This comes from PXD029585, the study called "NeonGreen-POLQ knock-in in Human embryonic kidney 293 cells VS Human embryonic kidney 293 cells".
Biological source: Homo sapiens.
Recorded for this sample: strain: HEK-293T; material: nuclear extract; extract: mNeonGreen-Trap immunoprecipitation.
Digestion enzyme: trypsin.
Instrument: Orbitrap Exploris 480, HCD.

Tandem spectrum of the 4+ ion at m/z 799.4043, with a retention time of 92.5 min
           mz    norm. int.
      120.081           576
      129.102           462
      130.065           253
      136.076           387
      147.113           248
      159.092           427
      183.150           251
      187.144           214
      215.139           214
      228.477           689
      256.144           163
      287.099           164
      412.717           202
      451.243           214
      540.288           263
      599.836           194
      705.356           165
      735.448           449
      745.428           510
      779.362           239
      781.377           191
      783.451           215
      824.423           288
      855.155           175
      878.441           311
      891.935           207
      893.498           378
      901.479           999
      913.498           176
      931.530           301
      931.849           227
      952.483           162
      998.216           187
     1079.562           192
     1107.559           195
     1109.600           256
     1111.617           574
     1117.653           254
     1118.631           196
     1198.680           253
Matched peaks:
147.113  y1
705.356  y6
901.479  y8
451.243  y8 2+
1111.617  y10
1109.600  y19 2+
129.102  y1-H2O
891.935  b15-H2O 2+
136.076  imm Y
159.092  imm W
Rank 1: QYWEELGAPEALREQPWPLPVQMELGK
Certainty: 60%